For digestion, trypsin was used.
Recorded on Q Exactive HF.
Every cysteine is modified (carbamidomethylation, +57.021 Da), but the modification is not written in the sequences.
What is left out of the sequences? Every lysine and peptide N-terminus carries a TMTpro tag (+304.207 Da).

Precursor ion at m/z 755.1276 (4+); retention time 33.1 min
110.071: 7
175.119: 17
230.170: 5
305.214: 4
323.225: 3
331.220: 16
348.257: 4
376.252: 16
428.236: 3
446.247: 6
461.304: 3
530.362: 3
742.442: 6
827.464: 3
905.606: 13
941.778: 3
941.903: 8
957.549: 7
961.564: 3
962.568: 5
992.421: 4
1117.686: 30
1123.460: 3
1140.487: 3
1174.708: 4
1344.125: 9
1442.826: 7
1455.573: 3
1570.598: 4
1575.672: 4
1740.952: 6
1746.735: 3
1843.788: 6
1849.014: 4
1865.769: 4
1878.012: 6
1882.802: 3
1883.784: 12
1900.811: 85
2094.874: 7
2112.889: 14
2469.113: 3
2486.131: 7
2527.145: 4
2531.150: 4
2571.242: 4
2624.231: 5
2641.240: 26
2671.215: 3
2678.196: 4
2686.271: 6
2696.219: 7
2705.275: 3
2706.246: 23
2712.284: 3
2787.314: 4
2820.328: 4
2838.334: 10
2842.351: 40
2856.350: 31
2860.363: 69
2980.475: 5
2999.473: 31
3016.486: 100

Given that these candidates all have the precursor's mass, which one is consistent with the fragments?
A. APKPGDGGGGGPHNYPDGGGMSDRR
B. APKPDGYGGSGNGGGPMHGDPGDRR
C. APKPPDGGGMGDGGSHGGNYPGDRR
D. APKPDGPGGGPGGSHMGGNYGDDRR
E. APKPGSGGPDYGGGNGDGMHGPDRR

Pick D, APKPDGPGGGPGGSHMGGNYGDDRR.

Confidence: confident, 99%
Fragment annotation:
110.07,imm(H)
175.12,y1
305.21,whole tag
331.22,y2
348.26,a1
376.25,b1
428.24,y3-H2O
446.25,y3
530.36,int(PK)
742.44,int(PKPD)
827.46,b13++
905.61,b3
941.90,y20-H2O++
992.42,y9-NH3
1117.69,b5
1123.46,y10-NH3
1140.49,y10
1174.71,b6
1442.83,b10
1575.67,y15
1740.95,b14
1746.74,y18
1843.79,y19
1878.01,b15
1882.80,y20-H2O
1883.78,y20-NH3
1900.81,y20
2094.87,y22-H2O
2112.89,y22
2624.23,y24-H2O